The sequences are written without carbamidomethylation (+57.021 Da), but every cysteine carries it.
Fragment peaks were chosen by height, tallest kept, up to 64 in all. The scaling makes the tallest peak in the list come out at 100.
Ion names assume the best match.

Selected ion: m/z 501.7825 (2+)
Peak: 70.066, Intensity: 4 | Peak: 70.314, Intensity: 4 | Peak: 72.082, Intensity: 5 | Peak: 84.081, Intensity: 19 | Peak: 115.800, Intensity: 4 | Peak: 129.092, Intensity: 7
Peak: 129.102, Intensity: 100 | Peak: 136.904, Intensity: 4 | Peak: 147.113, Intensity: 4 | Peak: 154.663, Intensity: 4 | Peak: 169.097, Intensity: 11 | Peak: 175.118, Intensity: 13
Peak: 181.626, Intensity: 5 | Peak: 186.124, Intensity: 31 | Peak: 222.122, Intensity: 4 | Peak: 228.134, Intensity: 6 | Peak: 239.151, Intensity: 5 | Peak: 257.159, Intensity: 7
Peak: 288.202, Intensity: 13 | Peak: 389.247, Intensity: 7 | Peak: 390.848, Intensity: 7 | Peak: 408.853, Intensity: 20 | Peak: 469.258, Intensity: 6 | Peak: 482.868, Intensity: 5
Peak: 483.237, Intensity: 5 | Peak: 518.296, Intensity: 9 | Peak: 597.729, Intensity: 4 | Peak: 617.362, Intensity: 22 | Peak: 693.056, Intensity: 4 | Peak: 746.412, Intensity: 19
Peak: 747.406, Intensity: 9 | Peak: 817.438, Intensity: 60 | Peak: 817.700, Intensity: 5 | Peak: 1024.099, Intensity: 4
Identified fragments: {"y1 +R": 175.12, "y2 +I": 288.20, "y3 +T": 389.25, "y4 +E": 518.30, "y5 +V": 617.36, "y6 +E": 746.41, "y7 +A": 817.44, "b2 +GK": 186.12, "b3 +A": 257.16, "b2-NH3": 169.10, "b3-H2O": 239.15, "Imm-V": 72.08, "Imm-K-NH3": 84.08}
Assignment: GKAEVETIR (confidence 99%)
Elemental formula: C42H75N13O15
Monoisotopic mass: 1001.5506 Da
Explained intensity: 51%
Backbone bonds with an ion: 7 of 8
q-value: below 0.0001
Order not fixed by the main ion series: G1-K2

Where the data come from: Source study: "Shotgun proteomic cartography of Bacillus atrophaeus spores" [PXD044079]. Sample organism: Bacillus atrophaeus ATCC 9372. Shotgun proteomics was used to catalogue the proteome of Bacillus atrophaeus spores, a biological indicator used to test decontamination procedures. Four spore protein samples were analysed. The sample: strain: ATCC 9372; material: spores; extract: SDS-PAGE single band, trypsin digest. Digestion protease: trypsin. Which instrument? Q Exactive HF.